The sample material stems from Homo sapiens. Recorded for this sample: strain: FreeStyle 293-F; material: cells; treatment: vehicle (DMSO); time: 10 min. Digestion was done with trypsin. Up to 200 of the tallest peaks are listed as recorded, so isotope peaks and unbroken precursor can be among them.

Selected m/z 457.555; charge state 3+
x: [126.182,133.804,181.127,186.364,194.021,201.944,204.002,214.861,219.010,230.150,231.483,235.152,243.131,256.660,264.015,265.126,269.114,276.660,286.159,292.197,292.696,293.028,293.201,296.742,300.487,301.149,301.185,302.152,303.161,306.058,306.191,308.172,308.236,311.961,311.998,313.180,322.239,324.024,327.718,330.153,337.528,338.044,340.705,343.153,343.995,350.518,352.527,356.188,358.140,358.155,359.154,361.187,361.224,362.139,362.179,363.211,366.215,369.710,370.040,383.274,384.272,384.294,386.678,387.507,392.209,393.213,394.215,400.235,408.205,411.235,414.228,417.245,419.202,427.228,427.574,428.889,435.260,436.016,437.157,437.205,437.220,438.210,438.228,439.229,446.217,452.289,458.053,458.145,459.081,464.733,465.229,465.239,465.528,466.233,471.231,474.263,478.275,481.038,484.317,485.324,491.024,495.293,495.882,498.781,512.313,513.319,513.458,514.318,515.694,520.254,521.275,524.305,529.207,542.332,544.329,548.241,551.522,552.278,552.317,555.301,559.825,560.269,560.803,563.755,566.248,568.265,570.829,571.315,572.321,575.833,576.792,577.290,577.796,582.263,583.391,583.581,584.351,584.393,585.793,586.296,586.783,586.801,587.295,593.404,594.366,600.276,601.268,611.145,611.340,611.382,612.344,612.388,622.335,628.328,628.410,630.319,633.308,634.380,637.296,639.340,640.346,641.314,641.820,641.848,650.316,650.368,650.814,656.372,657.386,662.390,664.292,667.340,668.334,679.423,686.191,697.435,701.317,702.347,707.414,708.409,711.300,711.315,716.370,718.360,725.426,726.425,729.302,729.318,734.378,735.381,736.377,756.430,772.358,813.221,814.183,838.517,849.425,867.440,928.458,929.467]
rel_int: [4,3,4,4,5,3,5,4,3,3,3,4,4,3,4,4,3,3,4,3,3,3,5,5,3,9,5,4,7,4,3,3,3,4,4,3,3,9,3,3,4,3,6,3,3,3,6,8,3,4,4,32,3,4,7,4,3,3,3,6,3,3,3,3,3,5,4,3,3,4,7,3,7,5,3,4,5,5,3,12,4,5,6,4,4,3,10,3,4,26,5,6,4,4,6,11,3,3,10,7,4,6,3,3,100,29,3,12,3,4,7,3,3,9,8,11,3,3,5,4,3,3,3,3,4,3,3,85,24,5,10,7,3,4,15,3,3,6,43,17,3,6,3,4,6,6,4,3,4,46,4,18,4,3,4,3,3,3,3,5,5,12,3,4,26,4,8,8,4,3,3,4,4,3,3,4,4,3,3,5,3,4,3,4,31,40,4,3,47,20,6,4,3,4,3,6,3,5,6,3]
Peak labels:
| m/z | ion |
|---|---|
| 286.159 | y(5)^2 |
| 361.187 | y(3) |
| 464.733 | y(7)^2 |
| 465.239 | y(7)^2 13C |
| 471.231 | int LH[+57.0215]Y |
| 474.263 | y(4) |
| 521.275 | y(8)^2 |
| 571.315 | y(5) |
| 572.321 | y(5) 13C |
| 576.792 | y(9)-H2O^2 |
| 577.290 | y(9)-H2O^2 13C |
| 577.796 | y(9)-H2O^2 13C2 |
| 585.793 | y(9)^2 |
| 586.296 | y(9)^2 13C |
| 586.801 | y(9)^2 13C2 |
| 600.276 | int ELH[+57.0215]Y |
| 637.296 | b(5) |
| 641.314 | y(10)-H2O^2 |
| 641.820 | y(10)-H2O^2 13C |
| 650.316 | y(10)^2 |
| 650.814 | y(10)^2 13C |
| 716.370 | y(6)-H2O |
| 734.378 | y(6) |
| 735.381 | y(6) 13C |
| 736.377 | y(6) 13C2 |
| 928.458 | y(7) |
| 929.467 | y(7) 13C |
First choice: AEELH[+57.0215]YPLGER
Estimated probability: 90%
Modified residues: carbamidomethylation on H5
Backbone bonds with an ion: 8 of 10
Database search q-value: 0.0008
Protein match: Reticulocalbin-2 (RCN2, Q14257)
Observed mass: 1369.643 Da
Stretches of unproven order: G9-R11